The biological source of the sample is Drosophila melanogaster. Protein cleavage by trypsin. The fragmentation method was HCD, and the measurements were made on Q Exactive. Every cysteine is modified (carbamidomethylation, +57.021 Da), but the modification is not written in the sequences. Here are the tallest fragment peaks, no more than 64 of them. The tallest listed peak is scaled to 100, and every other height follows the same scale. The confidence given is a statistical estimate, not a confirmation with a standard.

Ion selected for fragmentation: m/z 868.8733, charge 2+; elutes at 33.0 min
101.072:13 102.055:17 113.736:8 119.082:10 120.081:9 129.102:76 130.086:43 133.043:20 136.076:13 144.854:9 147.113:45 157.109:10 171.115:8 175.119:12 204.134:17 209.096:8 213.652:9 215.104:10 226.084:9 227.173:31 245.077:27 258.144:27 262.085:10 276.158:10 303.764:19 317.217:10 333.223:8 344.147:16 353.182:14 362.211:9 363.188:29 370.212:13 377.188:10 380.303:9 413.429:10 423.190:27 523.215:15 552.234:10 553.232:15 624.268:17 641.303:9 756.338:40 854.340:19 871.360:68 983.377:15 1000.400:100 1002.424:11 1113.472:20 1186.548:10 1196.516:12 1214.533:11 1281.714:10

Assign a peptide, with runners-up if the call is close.
RGYTYDDEITCSEK, very high

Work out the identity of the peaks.
- immonium E, 102.055
- y1-H2O, 129.102
- y1-NH3, 130.086
- immonium C(cam), 133.043
- immonium Y, 136.076
- y1, 147.113
- internal-DE, 245.077
- y2-H2O, 258.144
- internal-TC, 262.085
- y2, 276.158
- y3, 363.188
- b3, 377.188
- y4, 523.215
- y5, 624.268
- b5, 641.303
- b6, 756.338
- b7-NH3, 854.340
- b7, 871.360
- b8-NH3, 983.377
- b8, 1000.400
- b9, 1113.472
- b10-H2O, 1196.516
- b10, 1214.533

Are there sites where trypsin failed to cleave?
1 altogether: after R1.

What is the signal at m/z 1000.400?
The peak at m/z 1000.400 is b8: the first 8 residues (RGYTYDDE), charge 1+.

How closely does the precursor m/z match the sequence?
The calculated m/z is 868.8752, so the error is -2.2 ppm.